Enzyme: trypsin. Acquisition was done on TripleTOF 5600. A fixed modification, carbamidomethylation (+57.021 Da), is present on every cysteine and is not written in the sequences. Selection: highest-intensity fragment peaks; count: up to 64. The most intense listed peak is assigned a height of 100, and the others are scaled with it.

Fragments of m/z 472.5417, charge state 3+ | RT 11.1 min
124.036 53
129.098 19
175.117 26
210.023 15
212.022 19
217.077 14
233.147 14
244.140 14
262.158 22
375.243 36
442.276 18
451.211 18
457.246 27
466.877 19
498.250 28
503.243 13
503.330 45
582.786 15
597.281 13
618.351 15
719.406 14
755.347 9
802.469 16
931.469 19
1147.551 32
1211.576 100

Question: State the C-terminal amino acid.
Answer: That is arginine (R).

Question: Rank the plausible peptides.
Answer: GM(ox)SEEM(ox)TDKLSR (confidence 0.99)

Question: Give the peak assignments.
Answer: 175.12 y1 | 244.14 y2-H2O | 451.21 precursor-CH4SO^3+ | 498.25 y8^2+ | 503.33 y4 | 597.28 y10-H2O^2+ | 618.35 y5 | 719.41 y6 | 1211.58 y10